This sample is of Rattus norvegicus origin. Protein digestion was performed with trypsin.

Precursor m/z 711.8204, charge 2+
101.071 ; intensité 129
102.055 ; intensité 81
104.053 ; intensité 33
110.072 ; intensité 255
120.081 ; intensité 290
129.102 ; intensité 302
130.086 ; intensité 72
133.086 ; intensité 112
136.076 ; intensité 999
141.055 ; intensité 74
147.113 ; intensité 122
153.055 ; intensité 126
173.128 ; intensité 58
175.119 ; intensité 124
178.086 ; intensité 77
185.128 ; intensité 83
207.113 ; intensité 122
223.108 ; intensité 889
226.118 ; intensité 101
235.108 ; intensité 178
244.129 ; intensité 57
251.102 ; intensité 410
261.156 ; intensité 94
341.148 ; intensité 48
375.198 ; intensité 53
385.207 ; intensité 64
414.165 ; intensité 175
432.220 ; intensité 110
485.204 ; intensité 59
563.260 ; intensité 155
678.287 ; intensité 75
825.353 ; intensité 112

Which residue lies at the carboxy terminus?
Lysine [K].

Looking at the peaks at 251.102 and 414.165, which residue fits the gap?
The peaks are 163.063 apart, matching tyrosine (Y) with residue mass 163.063.

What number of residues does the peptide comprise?
12 residues.

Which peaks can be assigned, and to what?
136.076 imm(Y)
223.108 a2
251.102 b2
129.102 y1-H2O
120.081 imm(F)
235.108 int YA
414.165 b3
563.260 y5
147.113 y1
207.113 int YA-CO
825.353 y7
432.220 y4
261.156 y2
185.128 int AI
678.287 y6
130.086 y1-NH3
485.204 b4
244.129 y2-NH3
375.198 y3
104.053 imm(M)

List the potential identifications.
SYYAIFDMGNNK
Reliability: high, 99%

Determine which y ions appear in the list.
y1, y2, y3, y4, y5, y6 and y7.

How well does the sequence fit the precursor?
m/z calculated: 711.8216. Resulting error: -1.6 ppm.